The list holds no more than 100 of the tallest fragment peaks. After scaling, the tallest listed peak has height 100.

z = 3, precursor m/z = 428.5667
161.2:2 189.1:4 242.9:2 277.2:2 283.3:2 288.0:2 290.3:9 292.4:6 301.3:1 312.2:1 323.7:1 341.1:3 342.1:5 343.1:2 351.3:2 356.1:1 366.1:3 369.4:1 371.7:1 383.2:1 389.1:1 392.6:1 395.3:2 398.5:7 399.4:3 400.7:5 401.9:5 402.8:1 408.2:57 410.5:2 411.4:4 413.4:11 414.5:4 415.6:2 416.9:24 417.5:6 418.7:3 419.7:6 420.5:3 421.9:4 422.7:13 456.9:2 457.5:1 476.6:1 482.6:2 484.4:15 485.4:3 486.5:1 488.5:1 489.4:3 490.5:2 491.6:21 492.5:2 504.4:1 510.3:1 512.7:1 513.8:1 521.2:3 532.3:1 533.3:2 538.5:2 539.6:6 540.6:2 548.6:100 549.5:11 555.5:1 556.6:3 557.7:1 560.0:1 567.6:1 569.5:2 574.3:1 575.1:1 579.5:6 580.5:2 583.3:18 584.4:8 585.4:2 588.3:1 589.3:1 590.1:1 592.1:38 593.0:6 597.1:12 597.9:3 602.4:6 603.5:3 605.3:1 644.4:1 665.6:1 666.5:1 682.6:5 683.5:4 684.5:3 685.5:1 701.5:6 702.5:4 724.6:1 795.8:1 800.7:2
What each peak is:
y9²⁺ 548.6
y10²⁺ 592.1
y8²⁺ 491.6
y4 484.4
precursor-H2O³⁺ 422.7
y3 413.4
y7²⁺ 398.5
b6 701.5
y5²⁺ 292.4
b5 602.4
y6 682.6
y4 13C 485.4
b5 13C 603.5
b4 489.4
b6²⁺ 351.3
b7 800.7
a2 161.2
Proposed peptide: TSNWIVVATHR, secure, 99%
Molecular formula: C57H90N18O16 | Calculated monoisotopic mass: 1282.6782 Da | Share of listed intensity explained: 44% | Bonds covered: 8 of 10 | Taxon: Selaginella moellendorffii | Neutral mass: 1282.678 Da

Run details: Organism: Selaginella moellendorffii. Sample details: run type: fraction series; material: green tissue; extract: native protein extract, size exclusion chromatography; fraction: SEC fraction 26. Proteolysis: trypsin. For these measurements the instrument was Orbitrap Fusion Lumos. Fragments were measured at unit resolution, so match them within 0.5 m/z.